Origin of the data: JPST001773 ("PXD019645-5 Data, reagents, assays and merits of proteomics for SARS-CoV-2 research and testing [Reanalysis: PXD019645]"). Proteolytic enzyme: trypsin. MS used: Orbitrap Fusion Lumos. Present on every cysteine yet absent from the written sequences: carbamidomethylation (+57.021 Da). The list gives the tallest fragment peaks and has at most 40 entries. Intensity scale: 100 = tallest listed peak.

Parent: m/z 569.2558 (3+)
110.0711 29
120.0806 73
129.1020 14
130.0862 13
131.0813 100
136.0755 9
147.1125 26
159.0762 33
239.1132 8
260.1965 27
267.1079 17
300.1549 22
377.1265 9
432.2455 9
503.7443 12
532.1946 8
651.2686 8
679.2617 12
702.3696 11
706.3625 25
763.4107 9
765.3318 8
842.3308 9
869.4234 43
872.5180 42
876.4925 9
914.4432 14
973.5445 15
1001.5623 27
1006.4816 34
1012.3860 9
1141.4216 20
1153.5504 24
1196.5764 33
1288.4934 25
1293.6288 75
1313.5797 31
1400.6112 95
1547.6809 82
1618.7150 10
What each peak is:
m/z 147.1125: y(1)
m/z 260.1965: y(2)
m/z 706.3625: y(6)
m/z 869.4234: y(7)
m/z 1006.4816: y(8)
m/z 503.7443: y(8)^2
m/z 1153.5504: y(9)
m/z 1313.5797: y(10)
m/z 1400.6112: y(11)
m/z 1547.6809: y(12)
m/z 1618.7150: y(13)
m/z 159.0762: b(2)
m/z 129.1020: y(1)-H2O
m/z 130.0862: y(1)-NH3
m/z 765.3318: y(12)-H2O^2
m/z 131.0813: a(2)
m/z 532.1946: internal SCFH
m/z 110.0711: Imm-H
m/z 120.0806: Imm-F
m/z 136.0755: Imm-Y
Rank 1: SAFSCFHYSTEEIK
Reliability: near certain, 99%
Also possible: none in contention
PTMs: only the fixed ones
Error: +0.1 ppm
Explained intensity: 64%
Backbone bonds with an ion: 10 of 13
Neutral mass: 1704.746 Da